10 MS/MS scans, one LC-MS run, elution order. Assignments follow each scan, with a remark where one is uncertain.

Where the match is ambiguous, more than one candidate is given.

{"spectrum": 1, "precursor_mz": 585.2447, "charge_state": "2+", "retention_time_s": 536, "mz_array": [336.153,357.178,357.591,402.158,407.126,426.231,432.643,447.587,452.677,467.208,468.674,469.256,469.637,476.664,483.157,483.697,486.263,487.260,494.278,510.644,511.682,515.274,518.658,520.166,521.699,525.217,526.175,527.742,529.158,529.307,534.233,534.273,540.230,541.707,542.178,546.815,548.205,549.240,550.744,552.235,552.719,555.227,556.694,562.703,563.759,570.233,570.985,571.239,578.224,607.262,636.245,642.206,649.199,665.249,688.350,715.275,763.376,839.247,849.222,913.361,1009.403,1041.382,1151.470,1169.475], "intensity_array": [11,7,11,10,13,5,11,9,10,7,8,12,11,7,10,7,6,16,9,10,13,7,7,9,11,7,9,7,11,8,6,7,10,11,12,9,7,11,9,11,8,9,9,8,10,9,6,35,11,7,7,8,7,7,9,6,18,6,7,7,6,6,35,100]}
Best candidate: unknown

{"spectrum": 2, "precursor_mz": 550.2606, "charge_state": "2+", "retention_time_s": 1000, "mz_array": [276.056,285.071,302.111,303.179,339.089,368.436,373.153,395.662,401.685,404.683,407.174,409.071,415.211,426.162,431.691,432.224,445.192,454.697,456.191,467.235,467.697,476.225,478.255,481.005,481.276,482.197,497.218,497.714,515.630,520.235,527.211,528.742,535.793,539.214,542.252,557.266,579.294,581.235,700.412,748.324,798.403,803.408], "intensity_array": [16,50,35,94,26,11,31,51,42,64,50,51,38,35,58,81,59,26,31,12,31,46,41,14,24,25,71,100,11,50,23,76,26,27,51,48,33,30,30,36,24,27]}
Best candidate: no reliable match

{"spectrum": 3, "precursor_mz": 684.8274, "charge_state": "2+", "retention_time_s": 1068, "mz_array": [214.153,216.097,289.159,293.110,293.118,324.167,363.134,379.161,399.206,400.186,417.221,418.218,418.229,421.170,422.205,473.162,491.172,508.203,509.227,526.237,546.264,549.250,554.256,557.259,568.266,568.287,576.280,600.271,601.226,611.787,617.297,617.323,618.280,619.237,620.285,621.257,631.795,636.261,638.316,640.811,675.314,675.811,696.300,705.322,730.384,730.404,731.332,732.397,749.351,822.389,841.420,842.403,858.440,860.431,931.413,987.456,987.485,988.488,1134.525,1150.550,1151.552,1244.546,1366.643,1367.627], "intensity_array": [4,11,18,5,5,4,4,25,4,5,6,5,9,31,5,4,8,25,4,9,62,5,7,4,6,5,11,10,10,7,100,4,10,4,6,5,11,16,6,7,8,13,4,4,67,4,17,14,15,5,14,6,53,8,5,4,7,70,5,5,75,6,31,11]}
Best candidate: HPMTERAGGDAAR
How sure: 45%
What each peak is:
m/z 546.26: y6
m/z 600.27: y7-NH3
m/z 617.30: y7
m/z 675.81: parent-H2O 2+
m/z 1134.53: y11

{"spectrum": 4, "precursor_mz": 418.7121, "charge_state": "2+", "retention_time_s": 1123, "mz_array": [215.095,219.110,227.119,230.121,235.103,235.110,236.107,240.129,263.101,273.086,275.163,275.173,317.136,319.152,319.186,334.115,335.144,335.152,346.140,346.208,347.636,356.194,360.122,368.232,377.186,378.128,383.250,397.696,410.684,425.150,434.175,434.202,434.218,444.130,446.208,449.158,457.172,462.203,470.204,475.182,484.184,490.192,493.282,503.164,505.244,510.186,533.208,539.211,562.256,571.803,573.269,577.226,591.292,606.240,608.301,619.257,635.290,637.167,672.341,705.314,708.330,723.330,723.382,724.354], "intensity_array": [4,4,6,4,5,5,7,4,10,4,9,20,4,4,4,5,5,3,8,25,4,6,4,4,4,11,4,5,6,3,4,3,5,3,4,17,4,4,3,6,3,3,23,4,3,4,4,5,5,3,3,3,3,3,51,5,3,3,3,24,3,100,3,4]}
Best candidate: no reliable match

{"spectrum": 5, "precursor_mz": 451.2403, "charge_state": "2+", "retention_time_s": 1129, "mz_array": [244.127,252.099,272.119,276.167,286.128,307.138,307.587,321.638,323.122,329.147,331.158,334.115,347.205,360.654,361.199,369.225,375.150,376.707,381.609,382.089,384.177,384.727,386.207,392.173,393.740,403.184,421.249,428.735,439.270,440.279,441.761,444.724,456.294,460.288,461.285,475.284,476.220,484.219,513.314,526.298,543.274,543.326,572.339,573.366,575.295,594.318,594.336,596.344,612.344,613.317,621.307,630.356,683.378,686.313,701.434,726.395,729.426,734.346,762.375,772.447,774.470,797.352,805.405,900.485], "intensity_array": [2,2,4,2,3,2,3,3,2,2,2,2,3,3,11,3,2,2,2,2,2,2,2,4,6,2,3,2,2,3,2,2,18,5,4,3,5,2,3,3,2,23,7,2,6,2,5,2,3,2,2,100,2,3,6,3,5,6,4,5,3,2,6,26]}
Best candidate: DGVSSPALR
How sure: 90%
What each peak is:
m/z 244.13: a3
m/z 384.73: y8-H2O 2+
m/z 439.27: y4-NH3
m/z 456.29: y4
m/z 526.30: y5-NH3
m/z 543.33: y5
m/z 612.34: y6-H2O
m/z 630.36: y6
m/z 729.43: y7

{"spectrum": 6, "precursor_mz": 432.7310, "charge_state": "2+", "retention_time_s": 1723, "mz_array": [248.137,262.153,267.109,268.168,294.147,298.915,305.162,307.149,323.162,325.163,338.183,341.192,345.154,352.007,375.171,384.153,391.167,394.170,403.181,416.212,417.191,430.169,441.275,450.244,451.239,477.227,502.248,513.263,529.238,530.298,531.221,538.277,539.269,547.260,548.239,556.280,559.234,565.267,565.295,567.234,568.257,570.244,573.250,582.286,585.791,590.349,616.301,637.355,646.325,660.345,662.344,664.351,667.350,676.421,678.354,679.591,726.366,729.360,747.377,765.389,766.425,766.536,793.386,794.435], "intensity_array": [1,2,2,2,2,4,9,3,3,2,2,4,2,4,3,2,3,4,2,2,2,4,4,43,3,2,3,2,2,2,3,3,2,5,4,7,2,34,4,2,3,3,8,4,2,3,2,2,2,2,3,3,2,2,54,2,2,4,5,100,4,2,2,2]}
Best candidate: unidentified

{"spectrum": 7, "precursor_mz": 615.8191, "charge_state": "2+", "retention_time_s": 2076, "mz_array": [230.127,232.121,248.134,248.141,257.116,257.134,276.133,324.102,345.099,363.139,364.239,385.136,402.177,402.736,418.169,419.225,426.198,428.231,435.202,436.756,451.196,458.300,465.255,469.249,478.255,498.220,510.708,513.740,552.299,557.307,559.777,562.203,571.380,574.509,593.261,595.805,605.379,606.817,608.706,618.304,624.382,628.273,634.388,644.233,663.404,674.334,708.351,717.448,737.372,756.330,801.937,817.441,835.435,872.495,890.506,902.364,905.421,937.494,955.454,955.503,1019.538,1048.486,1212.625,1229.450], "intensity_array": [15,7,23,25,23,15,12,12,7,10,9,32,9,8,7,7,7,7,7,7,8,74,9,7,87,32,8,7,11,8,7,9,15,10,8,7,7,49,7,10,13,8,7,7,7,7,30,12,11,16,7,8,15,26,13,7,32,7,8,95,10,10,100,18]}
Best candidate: unknown

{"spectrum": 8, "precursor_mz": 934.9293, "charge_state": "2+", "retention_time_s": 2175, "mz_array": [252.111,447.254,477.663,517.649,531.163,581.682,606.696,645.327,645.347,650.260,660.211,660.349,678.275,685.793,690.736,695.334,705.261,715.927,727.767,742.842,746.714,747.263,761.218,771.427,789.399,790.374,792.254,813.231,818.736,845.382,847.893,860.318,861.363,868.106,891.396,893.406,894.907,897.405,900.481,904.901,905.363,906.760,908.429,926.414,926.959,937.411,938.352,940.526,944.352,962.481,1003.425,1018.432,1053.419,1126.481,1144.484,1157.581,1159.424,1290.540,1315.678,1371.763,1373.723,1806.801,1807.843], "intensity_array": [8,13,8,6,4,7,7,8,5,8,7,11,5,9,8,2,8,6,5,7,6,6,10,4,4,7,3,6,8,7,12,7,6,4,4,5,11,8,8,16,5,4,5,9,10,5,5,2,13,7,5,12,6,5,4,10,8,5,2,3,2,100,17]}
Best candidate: no reliable match

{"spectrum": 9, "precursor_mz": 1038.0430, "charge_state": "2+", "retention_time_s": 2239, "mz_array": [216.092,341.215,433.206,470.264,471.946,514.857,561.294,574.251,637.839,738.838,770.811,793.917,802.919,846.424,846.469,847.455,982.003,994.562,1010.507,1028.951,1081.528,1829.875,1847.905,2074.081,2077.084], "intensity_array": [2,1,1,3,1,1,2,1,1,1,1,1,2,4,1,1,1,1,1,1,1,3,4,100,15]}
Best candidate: unassigned

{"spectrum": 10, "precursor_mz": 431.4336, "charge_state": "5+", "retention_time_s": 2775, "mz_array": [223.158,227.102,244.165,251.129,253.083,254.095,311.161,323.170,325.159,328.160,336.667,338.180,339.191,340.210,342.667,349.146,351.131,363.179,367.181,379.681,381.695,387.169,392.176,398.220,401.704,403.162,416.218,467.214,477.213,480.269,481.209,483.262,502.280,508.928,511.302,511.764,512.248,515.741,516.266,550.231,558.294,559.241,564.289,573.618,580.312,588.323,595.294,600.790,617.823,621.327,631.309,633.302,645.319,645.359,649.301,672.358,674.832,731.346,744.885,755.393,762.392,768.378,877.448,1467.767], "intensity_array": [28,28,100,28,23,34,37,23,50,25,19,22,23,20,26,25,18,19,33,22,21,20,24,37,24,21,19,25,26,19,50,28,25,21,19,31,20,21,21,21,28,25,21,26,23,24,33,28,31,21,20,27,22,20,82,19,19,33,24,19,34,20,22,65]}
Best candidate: unassigned

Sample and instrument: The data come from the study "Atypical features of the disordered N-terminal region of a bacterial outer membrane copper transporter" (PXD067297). Sample species: Caulobacter vibrioides NA1000. Caulobacter vibrioides strains with mutated or truncated PcoB (outer membrane copper transporter) and PcoA were compared by proteomics of periplasmic/outer membrane fractions. The study asks how the PcoB N-terminal domain affects PcoA and PcoB abundance and stability. Conditions of this sample: strain: NA1000; medium: PYE. Digestion protease: trypsin. Instrument = timsTOF Pro.